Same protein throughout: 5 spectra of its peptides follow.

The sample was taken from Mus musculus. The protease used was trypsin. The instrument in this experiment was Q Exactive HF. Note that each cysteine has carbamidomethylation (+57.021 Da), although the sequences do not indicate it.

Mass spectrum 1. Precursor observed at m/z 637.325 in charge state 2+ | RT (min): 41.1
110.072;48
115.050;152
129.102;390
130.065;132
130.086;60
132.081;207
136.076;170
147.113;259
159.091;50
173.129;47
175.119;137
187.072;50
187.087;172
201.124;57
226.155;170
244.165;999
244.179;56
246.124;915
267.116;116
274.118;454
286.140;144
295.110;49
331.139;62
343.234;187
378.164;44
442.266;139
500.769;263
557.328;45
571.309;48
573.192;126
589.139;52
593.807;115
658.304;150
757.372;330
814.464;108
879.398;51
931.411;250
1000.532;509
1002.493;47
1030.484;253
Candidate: SWGEEKVDVPK - 0.99
Peak annotations:
147.113 y1
244.165 y2
343.234 y3
557.328 y5
814.464 y7
1000.532 y9
500.769 y9 2+
593.807 y10 2+
274.118 b2
331.139 b3
931.411 b8
1030.484 b9
129.102 y1-H2O
130.086 y1-NH3
226.155 y2-H2O
246.124 a2
1002.493 a9
187.072 int. GE
442.266 int. KVDV
159.091 immonium W

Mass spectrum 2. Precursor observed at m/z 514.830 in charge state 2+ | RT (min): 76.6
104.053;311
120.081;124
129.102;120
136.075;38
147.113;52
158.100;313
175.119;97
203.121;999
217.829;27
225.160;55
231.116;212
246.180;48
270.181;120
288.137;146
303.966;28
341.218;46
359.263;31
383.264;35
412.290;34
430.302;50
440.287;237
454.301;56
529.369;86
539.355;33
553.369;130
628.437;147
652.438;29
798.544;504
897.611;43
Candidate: MVGLVVAIVK - 0.99
Peak annotations:
147.113 y1
246.180 y2
359.263 y3
430.302 y4
529.369 y5
628.437 y6
798.544 y8
897.611 y9
231.116 b2
288.137 b3
129.102 y1-H2O
412.290 y4-H2O
203.121 a2
270.181 int. VGL
383.264 int. LVVA
104.053 immonium M

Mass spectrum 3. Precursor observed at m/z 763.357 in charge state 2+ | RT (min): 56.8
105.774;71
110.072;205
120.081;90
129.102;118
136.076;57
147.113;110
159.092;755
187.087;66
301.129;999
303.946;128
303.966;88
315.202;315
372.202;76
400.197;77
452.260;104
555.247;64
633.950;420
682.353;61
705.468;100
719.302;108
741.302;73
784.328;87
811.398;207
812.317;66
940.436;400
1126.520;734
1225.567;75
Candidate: GGWVWEETEHPAK - 0.99
Peak annotations:
147.113 y1
315.202 y3
452.260 y4
682.353 y6
811.398 y7
940.436 y8
1126.520 y9
301.129 b3
400.197 b4
129.102 y1-H2O
555.247 y9-NH3 2+
372.202 a4
110.072 immonium H
159.092 immonium W

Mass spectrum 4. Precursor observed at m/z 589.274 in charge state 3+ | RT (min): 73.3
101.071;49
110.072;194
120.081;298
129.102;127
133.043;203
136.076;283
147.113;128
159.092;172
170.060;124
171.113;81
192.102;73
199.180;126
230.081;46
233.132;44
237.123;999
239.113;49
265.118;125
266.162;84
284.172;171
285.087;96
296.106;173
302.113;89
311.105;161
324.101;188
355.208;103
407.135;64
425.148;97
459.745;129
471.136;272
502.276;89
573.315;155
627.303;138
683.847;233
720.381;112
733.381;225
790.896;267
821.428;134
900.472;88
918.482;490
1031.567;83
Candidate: TYCYM[Oxidation]LPTFAFAHK - 0.99
Peak annotations:
147.113 y1
284.172 y2
355.208 y3
502.276 y4
573.315 y5
720.381 y6
821.428 y7
918.482 y8
459.745 y8 2+
1031.567 y9
265.118 b2
425.148 b3
129.102 y1-H2O
266.162 y2-H2O
900.472 y8-H2O
407.135 b3-H2O
237.123 a2
296.106 int. YC-CO
311.105 int. YM[Oxidation]
324.101 int. YC
471.136 int. CYM[Oxidation]
110.072 immonium H
120.081 immonium F
133.043 immonium C(cam)
136.076 immonium Y

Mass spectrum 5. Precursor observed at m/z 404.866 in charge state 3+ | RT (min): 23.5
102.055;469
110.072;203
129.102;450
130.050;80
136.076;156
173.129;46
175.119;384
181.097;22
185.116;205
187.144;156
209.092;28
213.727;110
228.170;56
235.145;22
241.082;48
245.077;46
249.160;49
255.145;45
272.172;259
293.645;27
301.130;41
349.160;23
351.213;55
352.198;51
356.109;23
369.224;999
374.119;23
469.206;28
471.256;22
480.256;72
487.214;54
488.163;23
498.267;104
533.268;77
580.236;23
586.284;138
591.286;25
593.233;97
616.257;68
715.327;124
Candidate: VKGGEDEEPPR - 0.95
Peak annotations:
175.119 y1
272.172 y2
369.224 y3
185.116 y3 2+
498.267 y4
228.170 b2
471.256 b5
586.284 b6
293.645 b6 2+
715.327 b7
255.145 y2-NH3
351.213 y3-H2O
352.198 y3-NH3
480.256 y4-H2O
349.160 b7-H2O 2+
245.077 int. ED
356.109 int. EDE-H2O
374.119 int. EDE
102.055 immonium E

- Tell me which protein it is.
  Pseudouridylate synthase 1 homolog (Pus1, Q9WU56).

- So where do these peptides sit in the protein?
  GGWVWEETEHPAK (51-63), VKGGEDEEPPR (65-75), TYCYMLPTFAFAHK (196-209), MVGLVVAIVK (293-302), SWGEEKVDVPK (313-323).

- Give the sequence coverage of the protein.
  59 out of 423 residues (14%).